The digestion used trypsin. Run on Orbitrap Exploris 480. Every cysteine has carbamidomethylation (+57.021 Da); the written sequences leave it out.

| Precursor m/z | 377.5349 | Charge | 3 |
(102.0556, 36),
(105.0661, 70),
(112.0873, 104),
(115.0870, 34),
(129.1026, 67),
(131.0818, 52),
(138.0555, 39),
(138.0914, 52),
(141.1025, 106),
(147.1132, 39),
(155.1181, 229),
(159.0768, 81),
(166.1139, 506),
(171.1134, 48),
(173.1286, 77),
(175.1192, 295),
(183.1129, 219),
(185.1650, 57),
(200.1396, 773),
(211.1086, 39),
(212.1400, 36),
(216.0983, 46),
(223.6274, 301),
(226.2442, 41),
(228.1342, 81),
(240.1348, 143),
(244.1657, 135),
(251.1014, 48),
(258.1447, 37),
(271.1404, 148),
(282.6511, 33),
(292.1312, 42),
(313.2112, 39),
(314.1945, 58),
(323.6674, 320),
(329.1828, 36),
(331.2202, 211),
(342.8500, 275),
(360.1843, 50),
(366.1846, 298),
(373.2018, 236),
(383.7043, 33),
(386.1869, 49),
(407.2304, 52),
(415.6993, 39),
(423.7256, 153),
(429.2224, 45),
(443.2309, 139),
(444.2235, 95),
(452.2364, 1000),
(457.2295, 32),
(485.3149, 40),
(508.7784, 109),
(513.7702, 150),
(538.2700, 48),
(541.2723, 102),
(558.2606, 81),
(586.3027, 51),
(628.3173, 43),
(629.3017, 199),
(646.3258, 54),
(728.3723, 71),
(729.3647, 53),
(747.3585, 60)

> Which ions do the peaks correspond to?
175.1192	y1
331.2202	y2
166.1139	y2 2+
223.6274	y3 2+
646.3258	y5
323.6674	y5 2+
373.2018	y6 2+
423.7256	y7 2+
452.2364	y8 2+
508.7784	y9 2+
228.1342	b2
313.2112	y2-H2O
314.1945	y2-NH3
429.2224	y3-NH3
558.2606	y4-NH3
628.3173	y5-H2O
629.3017	y5-NH3
728.3723	y6-NH3
443.2309	y8-H2O 2+
211.1086	b2-NH3
200.1396	a2
131.0818	internal GT-CO
159.0768	internal GT
171.1134	internal LG
240.1348	internal GTV-H2O
258.1447	internal GTV
329.1828	internal GTVA
102.0556	immonium E
112.0873	immonium R-NH3

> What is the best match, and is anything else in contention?
NLGTVAEDRR, probability 99%